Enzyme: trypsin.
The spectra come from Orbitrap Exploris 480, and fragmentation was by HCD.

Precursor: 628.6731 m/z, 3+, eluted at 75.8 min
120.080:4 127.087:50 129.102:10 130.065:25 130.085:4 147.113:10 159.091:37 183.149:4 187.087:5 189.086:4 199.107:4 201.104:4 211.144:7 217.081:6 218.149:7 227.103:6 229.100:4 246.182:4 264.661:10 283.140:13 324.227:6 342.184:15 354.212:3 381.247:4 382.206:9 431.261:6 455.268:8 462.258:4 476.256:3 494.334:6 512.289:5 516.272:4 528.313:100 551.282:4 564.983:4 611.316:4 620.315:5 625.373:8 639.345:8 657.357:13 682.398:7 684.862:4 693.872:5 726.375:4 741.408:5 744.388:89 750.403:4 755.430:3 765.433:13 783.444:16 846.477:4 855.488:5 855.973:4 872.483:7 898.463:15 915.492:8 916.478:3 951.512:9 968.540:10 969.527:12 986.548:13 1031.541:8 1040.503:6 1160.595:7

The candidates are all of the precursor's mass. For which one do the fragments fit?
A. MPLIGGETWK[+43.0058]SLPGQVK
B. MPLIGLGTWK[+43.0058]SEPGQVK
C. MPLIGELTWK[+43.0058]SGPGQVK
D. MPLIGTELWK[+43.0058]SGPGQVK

B

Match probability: 90%
Peak identities: y1+ = 147.11 | y2+ = 246.18 | y4+ = 431.26 | y5+ = 528.31 | y5++ = 264.66 | y6+ = 657.36 | y7+ = 744.39 | y8+ = 915.49 | y9++ = 551.28 | b2+ = 229.10 | b3+ = 342.18 | b4+ = 455.27 | b5+ = 512.29 | b6+ = 625.37 | b7+ = 682.40 | b8+ = 783.44 | b9+ = 969.53 | y1-H2O+ = 129.10 | y1-NH3+ = 130.09 | y6-H2O+ = 639.35 | y7-H2O+ = 726.38 | y8-NH3+ = 898.46 | b8-H2O+ = 765.43 | b9-H2O+ = 951.51 | a2+ = 201.10 | internal PL-CO = 183.15 | internal SE-CO = 189.09 | internal EP-CO = 199.11 | internal PL = 211.14 | internal SE = 217.08 | internal EP = 227.10 | internal PGQ = 283.14 | internal PLI = 324.23 | internal PLIG = 381.25 | internal PGQV = 382.21 | internal PLIGL = 494.33 | imm. W = 159.09